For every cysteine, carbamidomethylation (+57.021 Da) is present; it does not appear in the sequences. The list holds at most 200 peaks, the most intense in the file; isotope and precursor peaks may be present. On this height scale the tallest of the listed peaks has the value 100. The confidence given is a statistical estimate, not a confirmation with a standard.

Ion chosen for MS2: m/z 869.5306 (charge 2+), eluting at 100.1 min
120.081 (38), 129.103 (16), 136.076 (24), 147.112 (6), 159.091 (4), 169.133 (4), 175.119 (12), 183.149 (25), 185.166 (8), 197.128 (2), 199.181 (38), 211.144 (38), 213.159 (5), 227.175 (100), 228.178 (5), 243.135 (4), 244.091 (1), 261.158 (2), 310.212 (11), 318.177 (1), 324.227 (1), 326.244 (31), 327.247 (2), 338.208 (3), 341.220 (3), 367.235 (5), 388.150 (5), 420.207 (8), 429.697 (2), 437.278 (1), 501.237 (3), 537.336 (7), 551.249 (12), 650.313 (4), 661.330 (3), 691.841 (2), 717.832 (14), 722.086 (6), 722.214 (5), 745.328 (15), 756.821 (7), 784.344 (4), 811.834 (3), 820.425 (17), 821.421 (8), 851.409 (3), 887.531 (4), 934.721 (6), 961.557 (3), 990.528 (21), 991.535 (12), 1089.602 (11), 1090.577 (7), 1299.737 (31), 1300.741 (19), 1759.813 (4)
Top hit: LLVLPLVGIGIVMSADK
P(correct): 99%
Theoretical neutral mass: 1737.0474 Da | Error: -0.4 ppm | Share of listed intensity explained: 70% | Bonds covered: 10 of 16 | Organism: Arabidopsis thaliana | Residues whose order the peaks leave open: P5-L6, G8-I9, G10-I11, S14-D16
Annotated peaks: 129.103 -> y1-H2O; 147.112 -> y1; 183.149 -> internal LP-CO; 185.166 -> internal LV-CO; 199.181 -> a2; 211.144 -> internal LP; 213.159 -> internal LV; 227.175 -> b2; 228.178 -> b2 M+1; 310.212 -> internal VLP; 324.227 -> internal LPL; 326.244 -> b3; 327.247 -> b3 M+1; 341.220 -> internal GIGI; 367.235 -> internal PLVG; 420.207 -> y4; 537.336 -> internal PLVGIG; 551.249 -> y5; 650.313 -> y6; 820.425 -> y8; 821.421 -> y8 M+1; 990.528 -> y10; 991.535 -> y10 M+1; 1089.602 -> y11; 1299.737 -> y13; 1300.741 -> y13 M+1

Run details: In terms of species, the sample is from Arabidopsis thaliana. Conditions of this sample: strain: Col-0; material: roots; treatment: naphthyl acetic acid; dose: 5 µM; time: 3 days after treatment (17 days growth); medium: 0.3x Murashige and Skoog, 1% sucrose, liquid; extract: anti-GFP co-immunoprecipitation of crosslinked microsomes. The proteins underwent trypsin digestion. MS instrument: Q Exactive.